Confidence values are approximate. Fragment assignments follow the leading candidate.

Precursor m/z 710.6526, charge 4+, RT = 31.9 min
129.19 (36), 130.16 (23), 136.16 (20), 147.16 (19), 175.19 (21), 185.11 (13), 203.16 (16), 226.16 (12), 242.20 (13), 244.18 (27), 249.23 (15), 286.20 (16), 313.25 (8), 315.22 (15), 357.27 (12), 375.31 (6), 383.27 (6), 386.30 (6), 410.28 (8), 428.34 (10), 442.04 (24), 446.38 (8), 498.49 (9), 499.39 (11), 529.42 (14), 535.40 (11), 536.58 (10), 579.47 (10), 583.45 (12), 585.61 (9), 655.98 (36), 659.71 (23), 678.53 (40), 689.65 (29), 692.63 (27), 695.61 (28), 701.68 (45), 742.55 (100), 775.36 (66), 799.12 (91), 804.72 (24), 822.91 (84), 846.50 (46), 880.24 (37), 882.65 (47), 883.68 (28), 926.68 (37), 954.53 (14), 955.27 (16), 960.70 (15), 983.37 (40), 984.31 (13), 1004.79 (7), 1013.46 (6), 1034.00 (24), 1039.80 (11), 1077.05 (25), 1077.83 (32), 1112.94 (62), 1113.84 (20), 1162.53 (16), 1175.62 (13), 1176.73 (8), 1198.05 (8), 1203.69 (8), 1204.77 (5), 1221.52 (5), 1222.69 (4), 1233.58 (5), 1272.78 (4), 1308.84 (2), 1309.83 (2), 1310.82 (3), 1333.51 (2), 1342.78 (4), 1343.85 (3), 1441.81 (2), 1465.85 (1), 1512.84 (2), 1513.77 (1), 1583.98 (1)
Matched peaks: y(1) (147.16), y(5) (529.42), y(8) (882.65), y(8)++ (442.04), y(9)++ (498.49), y(18)++ (954.53), y(19)++ (983.37), y(19)+++ (655.98), y(20)++ (1034.00), y(20)+++ (689.65), y(21)++ (1077.05), y(22)++ (1112.94), y(22)+++ (742.55), y(23)++ (1162.53), y(23)+++ (775.36), y(24)++ (1198.05), y(24)+++ (799.12), y(25)++ (1233.58), y(25)+++ (822.91), y(26)+++ (846.50), y(27)+++ (880.24), b(2) (203.16), b(4) (375.31), b(5) (446.38), b(14) (1203.69), y(1)-H2O (129.19), y(2)-H2O (242.20), y(3)-H2O (313.25), b(2)-H2O (185.11), b(3)-H2O (286.20), b(4)-H2O (357.27), b(5)-H2O (428.34), b(6)-H2O (499.39), b(15)-NH3 (1342.78), a(2) (175.19), y(8) iso1 (883.68), b(15)-NH3 iso1 (1343.85)
Likeliest peptide: TTTAAAVASTGPSSRSPSTLLPKKPTAIK (confidence 99%)
Error: -0.1 ppm | Explained intensity: 63% | Bond coverage: 15 of 28 | Protein's organism: Homo sapiens | Observed mass: 2838.581 Da | Stretches of unproven order: P12-S14, R15-L20, P22-K24, P25-I28

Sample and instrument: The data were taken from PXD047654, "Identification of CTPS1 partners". The sample was obtained from Homo sapiens. The sample: strain: HEK293T; material: cells; extract: GFP-Trap immunoprecipitate, on-bead tryptic digest. Digestion of the proteins employed trypsin. Precursors were fragmented using HCD; instrument: Orbitrap Fusion. Low-resolution MS/MS; allow 0.5 m/z on fragment masses.